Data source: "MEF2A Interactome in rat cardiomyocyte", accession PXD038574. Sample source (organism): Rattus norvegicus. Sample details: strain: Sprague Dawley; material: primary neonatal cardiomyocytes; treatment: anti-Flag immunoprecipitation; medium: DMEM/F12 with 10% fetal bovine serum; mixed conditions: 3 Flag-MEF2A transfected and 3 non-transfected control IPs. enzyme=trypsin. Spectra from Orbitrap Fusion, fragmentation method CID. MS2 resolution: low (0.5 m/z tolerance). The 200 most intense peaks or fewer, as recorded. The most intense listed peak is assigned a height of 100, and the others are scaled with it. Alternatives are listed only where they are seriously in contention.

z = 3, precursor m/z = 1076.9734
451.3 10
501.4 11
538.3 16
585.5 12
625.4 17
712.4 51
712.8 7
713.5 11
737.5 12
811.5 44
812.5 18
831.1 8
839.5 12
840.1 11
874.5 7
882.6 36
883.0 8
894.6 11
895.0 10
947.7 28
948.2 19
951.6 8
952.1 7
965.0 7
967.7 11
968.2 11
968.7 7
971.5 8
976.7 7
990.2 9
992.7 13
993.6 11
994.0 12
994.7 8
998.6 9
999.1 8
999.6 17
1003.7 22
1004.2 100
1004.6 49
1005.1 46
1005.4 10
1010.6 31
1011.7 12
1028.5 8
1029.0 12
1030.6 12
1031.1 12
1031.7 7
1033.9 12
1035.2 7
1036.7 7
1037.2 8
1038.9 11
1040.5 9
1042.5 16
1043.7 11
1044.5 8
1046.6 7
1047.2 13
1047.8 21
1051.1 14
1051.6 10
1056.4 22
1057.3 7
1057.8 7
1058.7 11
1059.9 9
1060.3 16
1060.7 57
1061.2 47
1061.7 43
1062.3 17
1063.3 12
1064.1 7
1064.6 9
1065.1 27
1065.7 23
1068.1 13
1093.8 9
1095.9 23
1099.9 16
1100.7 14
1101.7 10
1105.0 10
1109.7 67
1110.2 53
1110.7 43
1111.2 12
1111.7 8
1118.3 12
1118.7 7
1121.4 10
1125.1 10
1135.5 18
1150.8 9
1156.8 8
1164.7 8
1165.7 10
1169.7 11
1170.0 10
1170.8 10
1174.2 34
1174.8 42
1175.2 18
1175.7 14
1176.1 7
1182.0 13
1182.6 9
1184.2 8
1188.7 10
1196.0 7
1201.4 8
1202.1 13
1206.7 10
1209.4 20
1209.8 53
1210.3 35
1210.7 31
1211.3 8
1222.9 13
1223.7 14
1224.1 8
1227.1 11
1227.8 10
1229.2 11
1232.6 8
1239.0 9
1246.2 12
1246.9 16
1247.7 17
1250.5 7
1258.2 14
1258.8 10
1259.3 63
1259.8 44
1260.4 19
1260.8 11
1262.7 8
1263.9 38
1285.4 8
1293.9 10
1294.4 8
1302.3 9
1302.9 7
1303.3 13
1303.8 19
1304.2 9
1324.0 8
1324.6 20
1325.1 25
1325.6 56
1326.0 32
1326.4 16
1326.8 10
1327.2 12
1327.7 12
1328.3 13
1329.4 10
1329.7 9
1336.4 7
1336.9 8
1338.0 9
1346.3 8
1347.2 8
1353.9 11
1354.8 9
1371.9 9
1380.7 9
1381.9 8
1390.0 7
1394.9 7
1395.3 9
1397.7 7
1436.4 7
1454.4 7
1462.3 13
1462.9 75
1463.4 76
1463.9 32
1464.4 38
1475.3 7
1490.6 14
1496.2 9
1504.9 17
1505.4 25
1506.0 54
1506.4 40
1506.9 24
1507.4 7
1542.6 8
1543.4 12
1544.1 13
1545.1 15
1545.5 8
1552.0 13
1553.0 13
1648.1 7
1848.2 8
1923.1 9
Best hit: [+304.2054]-K[+304.2054]K[+304.2054]PAGPSVSELIVQAVSSSK[+304.2054]
How sure: high, 99%
Mods: an iTRAQ 8-plex tag on the N-terminus, an iTRAQ 8-plex tag on K1, an iTRAQ 8-plex tag on K2 and an iTRAQ 8-plex tag on K20
Formula: C116[13C]28H250N36[15N]4O41
Explained intensity: 24%
Bonds covered: 14 of 19
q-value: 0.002
Protein match: Histone H1.1 (H1-1, D4A3K5)
Residues: 35-54
Species: Rattus norvegicus
Precursor neutral mass: 3227.898 Da
Residues the ladder does not order: P3-G5, P6-V8, S9-E10
Labelled peaks: 451.3: y1, 538.3: y2, 625.4: y3, 712.4: y4, 811.5: y5, 882.6: y6, 1010.6: y7, 1109.7: y8, 1552.0: y12, 1030.6: y18(2+), 1246.9: y19(2+), 737.5: b1, 585.5: b2(2+), 1394.9: b5, 947.7: b10(2+), 1004.2: b11(2+), 1060.7: b12(2+), 1110.2: b13(2+), 1174.2: b14(2+), 1209.8: b15(2+), 1259.3: b16(2+), 1302.9: b17(2+), 1346.3: b18(2+), 1390.0: b19(2+), 812.5: y5+i, 1011.7: y7+i, 1553.0: y12+i